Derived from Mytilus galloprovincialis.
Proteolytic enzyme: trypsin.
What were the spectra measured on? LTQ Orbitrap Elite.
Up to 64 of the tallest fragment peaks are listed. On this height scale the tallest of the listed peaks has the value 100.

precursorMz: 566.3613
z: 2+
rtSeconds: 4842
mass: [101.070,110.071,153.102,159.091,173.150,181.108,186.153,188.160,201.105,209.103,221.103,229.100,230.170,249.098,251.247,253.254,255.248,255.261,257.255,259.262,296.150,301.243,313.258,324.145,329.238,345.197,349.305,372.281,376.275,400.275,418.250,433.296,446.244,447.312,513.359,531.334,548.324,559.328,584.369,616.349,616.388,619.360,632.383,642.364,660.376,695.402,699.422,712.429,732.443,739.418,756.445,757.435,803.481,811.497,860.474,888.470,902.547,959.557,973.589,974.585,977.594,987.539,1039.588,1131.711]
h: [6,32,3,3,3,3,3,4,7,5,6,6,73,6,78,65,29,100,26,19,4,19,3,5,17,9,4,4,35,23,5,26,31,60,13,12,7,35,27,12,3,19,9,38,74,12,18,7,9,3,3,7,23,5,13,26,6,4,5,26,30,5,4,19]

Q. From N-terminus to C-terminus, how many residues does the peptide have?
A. Residue count: 7.

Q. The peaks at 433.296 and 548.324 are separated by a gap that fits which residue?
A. They sit 115.028 apart, and that matches aspartate (D) (residue mass 115.027).

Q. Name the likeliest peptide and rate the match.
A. {"[TMT6plex]-VAIADGK[TMT6plex]": "99%"}

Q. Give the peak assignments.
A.
| m/z | ion |
|---|---|
| 376.275 | y1+ |
| 433.296 | y2+ |
| 548.324 | y3+ |
| 619.360 | y4+ |
| 732.443 | y5+ |
| 803.481 | y6+ |
| 329.238 | b1+ |
| 400.275 | b2+ |
| 513.359 | b3+ |
| 699.422 | b5+ |
| 756.445 | b6+ |
| 301.243 | a1+ |
| 372.281 | a2+ |
| 1131.711 | parent+ |
| 230.170 | whole tag |
Probably mixed in: [TMT6plex]-DTITPMVQHAK[TMT6plex]/3 at m/z 566.99, with b2+ 446.244, y2+ 447.312, b3+ 559.328, y3+ 584.369, b4+ 660.376, y4+ 712.429, y5+ 811.497, b6+ 888.470, b7+ 987.539, y7+ 1039.588